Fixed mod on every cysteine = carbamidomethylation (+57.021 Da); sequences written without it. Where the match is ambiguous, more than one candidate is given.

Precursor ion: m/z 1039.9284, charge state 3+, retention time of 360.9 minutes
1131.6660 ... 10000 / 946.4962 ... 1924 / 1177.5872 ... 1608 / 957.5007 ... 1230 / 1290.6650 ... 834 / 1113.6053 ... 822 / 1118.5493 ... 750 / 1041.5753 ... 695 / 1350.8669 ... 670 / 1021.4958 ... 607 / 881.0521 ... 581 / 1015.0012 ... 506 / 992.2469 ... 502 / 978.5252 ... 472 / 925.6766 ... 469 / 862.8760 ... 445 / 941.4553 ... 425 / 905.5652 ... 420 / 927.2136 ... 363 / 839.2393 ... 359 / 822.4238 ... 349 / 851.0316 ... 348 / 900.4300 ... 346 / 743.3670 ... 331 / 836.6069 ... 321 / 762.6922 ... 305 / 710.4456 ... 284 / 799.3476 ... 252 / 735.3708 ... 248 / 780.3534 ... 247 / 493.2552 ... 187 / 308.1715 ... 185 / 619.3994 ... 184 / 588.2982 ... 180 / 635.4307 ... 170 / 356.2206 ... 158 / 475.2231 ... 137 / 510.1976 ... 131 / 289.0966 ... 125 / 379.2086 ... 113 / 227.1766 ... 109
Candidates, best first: {"LIEVCAGLPAGSAATNELLAALRPSVVLLAK": "possible"}
Observed mass: 3116.763 Da
Peak identities: 619.40: y12++, 1350.87: y13 +L, 1131.67: y23++, 227.18: b2 +LI, 356.22: b3 +E, 743.37: b7, 289.10: internal-CAG

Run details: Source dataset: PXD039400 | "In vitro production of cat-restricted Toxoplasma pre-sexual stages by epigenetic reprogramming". Species listed for the study: Homo sapiens and Toxoplasma gondii RH. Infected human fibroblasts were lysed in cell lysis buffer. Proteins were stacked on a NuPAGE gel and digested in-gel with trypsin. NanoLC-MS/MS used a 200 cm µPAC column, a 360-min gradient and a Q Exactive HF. Experimental condition: strain: RH AP2XII-1 mAID / AP2XI-2 mAID; material: infected human foreskin fibroblast cells; genotype: AP2XII-1 and AP2XI-2 conditional double knockdown (auxin-inducible degron); treatment: indole-3-acetic acid (AP2 depletion); time: 48 h; medium: DMEM with 10% fetal bovine serum. The sample was digested using trypsin. The peptides were measured on Q Exactive HF.